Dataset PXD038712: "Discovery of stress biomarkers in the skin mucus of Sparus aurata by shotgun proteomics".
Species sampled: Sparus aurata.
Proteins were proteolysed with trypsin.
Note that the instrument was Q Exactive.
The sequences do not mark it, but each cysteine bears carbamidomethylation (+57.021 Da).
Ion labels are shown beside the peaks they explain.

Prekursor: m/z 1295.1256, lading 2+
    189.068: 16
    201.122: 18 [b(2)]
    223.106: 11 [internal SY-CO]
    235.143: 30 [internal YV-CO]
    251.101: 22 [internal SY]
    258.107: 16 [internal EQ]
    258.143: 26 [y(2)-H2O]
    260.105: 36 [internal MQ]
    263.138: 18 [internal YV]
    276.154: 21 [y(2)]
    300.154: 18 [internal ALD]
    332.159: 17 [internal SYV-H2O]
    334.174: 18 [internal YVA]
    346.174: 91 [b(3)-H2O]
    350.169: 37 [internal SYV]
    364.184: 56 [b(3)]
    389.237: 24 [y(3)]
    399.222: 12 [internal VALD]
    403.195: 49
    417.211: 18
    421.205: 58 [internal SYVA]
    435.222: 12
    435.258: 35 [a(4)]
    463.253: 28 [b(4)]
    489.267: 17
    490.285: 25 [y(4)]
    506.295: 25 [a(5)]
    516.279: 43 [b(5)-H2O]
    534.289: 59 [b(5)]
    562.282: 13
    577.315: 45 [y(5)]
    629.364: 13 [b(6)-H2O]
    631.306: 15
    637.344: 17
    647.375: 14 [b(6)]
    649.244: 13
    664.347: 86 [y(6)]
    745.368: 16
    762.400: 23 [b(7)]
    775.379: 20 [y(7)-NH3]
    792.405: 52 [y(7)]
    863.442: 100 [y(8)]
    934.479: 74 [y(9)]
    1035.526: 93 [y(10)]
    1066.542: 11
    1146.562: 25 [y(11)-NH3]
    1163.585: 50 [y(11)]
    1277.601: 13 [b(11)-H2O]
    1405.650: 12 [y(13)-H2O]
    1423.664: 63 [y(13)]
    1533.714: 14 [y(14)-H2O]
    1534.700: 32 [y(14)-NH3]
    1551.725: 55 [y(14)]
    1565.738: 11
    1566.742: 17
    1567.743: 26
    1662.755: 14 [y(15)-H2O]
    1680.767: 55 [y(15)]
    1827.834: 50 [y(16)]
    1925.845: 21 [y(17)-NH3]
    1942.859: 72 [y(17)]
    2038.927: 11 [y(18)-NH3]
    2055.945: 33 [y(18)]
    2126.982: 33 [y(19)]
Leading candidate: LSYVALDFEQEMQTAAQSSTLEK
Certainty: 99%
Calculated mass: 2588.2316 Da
Explained intensity: 88%
Cleavages seen: 19 of 22
Precursor neutral mass: 2588.237 Da
Order taken from the database: L1-S2, E11-M12, E22-K23